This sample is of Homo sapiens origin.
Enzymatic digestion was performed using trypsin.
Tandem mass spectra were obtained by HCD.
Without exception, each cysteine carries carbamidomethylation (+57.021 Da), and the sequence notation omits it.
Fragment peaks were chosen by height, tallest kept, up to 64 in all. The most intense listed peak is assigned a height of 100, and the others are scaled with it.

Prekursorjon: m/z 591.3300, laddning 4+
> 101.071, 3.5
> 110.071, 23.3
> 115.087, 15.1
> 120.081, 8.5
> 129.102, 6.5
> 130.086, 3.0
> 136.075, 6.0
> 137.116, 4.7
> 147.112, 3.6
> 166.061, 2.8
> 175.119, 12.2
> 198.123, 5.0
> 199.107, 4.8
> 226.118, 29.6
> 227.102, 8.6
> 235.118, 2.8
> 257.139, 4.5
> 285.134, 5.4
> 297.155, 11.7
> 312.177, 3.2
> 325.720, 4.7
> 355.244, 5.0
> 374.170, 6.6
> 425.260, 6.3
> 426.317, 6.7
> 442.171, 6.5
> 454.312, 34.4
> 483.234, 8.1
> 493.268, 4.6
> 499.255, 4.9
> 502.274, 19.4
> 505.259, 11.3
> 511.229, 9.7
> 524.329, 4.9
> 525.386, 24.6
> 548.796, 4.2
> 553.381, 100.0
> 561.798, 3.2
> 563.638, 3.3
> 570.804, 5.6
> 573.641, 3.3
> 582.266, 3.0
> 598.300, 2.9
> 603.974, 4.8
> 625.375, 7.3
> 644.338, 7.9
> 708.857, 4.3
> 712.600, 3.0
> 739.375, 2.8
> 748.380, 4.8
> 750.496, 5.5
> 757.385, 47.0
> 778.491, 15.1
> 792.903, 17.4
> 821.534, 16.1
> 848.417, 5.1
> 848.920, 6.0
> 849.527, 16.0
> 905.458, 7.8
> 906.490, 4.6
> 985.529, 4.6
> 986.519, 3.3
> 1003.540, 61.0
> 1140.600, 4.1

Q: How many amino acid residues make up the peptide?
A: The peptide has 21 residues.

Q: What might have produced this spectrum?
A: RVVVVPQAPEFHPGSHTVLHR (confidence 99%)

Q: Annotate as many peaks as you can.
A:
553.381 → b5+
1003.540 → y9+
757.385 → y13++
454.312 → b4+
226.118 → PQ internal
525.386 → a5+
110.071 → immonium H
502.274 → y9++
792.903 → y14++
821.534 → a8+
849.527 → b8+
778.491 → b7+
175.119 → y1+
297.155 → PQA internal
505.259 → y13+++
511.229 → PEFH internal
227.102 → PE internal
120.081 → b2-NH3++
644.338 → y11++
905.458 → y16++
625.375 → y5+
426.317 → a4+
374.170 → PEF internal
425.260 → y3+
848.920 → y15-NH3++ M+1
570.804 → y10++
750.496 → a7+
285.134 → FH internal
848.417 → y15-NH3++
198.123 → PQ-CO internal
355.244 → b3+
524.329 → y4+
199.107 → PE-CO internal
748.380 → y13-H2O++
603.974 → y16+++
325.720 → b6++
985.529 → y9-H2O+
906.490 → y8+
493.268 → y9-H2O++
257.139 → FH-CO internal
708.857 → y12++
1140.600 → y10+
101.071 → immonium Q
986.519 → y9-NH3+
561.798 → y10-H2O++
312.177 → y2+
235.118 → HP internal

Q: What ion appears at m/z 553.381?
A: The identity of the m/z 553.381 peak is b5+: the first 5 residues (RVVVV), charge 1+.

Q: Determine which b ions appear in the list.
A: b3, b4, b5, b6, b7 and b8.